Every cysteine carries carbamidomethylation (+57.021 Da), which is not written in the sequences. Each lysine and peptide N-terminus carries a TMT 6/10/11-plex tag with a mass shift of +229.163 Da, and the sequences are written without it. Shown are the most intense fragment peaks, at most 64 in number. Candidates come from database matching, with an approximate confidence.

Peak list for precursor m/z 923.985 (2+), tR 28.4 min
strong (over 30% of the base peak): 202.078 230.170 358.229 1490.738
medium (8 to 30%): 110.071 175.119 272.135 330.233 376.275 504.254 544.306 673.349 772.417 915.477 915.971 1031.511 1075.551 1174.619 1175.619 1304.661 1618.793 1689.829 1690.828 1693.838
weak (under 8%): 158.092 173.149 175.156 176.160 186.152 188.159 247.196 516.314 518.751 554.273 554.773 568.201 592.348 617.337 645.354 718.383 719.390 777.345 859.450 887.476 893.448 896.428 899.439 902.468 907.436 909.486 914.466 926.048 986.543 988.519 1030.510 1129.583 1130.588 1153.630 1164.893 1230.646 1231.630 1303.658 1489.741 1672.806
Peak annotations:
158.09	y1-NH3
175.12	y1
230.17	intact tag
272.14	y2-NH3
330.23	a1
358.23	b1
504.25	y4
516.31	a2
544.31	b2
617.34	y5
645.35	a3
673.35	b3
718.38	y6
772.42	b4
859.45	b5
899.44	b6-NH3
914.47	y8-NH3
915.48	prec-NH3 2+
915.97	prec-NH3 2+ 13C
988.52	y9
1030.51	b7
1031.51	b7 13C
1075.55	y10
1129.58	b8
1174.62	y11
1175.62	y11 13C
1230.65	b9
1303.66	y12
1304.66	y12 13C
1489.74	y13
Match: QWEVSGNVTLSQNR
Match probability: 0.99
Monoisotopic mass: 1845.9536 Da; Intensity explained: 51%; Bonds covered: 10 of 13; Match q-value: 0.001; Source protein: TonB-dependent receptor (EU348_13120, A0A411DNY0); Residues: 563-576

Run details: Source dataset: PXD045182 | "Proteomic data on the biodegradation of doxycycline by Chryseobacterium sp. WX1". The sample under study is from Chryseobacterium sp. P567. Proteolytic enzyme: trypsin. Acquisition: HCD on Orbitrap Exploris 480.